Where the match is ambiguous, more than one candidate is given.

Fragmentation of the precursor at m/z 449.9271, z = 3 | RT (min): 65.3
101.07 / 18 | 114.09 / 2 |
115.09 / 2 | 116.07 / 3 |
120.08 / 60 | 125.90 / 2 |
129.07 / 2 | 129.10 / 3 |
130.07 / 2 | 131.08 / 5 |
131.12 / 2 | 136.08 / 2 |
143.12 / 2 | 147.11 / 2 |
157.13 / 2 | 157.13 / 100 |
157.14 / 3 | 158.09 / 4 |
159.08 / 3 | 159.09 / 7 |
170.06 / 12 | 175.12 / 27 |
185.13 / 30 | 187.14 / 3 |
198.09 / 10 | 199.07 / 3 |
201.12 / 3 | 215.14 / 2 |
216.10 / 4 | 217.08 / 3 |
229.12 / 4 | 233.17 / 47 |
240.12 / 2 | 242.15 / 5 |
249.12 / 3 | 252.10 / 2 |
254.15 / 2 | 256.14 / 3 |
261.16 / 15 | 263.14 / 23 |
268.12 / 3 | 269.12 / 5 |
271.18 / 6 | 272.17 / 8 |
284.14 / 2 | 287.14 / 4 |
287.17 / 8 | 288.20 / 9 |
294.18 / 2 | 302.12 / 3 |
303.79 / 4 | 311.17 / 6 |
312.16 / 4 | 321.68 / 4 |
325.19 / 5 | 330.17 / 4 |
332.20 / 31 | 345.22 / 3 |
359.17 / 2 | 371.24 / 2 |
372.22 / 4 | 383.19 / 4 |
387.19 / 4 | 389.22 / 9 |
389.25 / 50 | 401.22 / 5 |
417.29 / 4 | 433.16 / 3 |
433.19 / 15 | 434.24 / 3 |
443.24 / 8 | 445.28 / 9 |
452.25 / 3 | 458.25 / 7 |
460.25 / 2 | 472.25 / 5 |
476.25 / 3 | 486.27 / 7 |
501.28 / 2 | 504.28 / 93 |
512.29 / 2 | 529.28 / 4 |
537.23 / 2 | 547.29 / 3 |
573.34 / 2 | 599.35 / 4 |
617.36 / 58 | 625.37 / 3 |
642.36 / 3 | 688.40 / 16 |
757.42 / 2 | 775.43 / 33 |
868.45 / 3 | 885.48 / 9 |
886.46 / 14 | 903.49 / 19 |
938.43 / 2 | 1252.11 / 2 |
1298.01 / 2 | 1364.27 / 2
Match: AIFIQSAIDTLR - confident, 99%
Modified residues: none | Mass error: +2.7 ppm | Cleavages seen: 10 of 11 | Protein match: Acidic mammalian chitinase-like (LOC116305530, A0A6P8IZG9) | Residues: 119-130
Fragment ions: Imm-Q (101.07), Imm-F (120.08), internal-SA-CO (131.08), a2 (157.13), y1-NH3 (158.09), internal-SA (159.08), y1 (175.12), b2 (185.13), internal-TL-CO (187.14), internal-QS-H2O (198.09), internal-DT-H2O (199.07), internal-ID-CO (201.12), internal-TL (215.14), internal-QS (216.10), internal-DT (217.08), internal-ID (229.12), internal-IF-CO (233.17), internal-IQ (242.15), internal-IF (261.16), internal-QSA-H2O (269.12), y2-NH3 (271.18), internal-QSA (287.14), y2 (288.20), internal-IDT-H2O (312.16), internal-IDT (330.17), b3 (332.20), y3-H2O (371.24), y3-NH3 (372.22), internal-SAID (387.19), internal-FIQ (389.22), y3 (389.25), a4 (417.29), y8-H2O^2 (443.24), b4 (445.28), y8^2 (452.25), internal-FIQS (476.25), y4-H2O (486.27), y4 (504.28), b5 (573.34), y5-H2O (599.35), y5 (617.36), b6-H2O (642.36), y6 (688.40), y7-H2O (757.42), y7 (775.43), y8-H2O (885.48), y8-NH3 (886.46), y8 (903.49)

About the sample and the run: The origin of the sample is Actinia fragacea. Sample details: extract: SDT buffer protein extract, trypsin digest. Enzymatic digestion was performed using trypsin. The mass spectrometer used was Q Exactive HF, with HCD as the fragmentation method.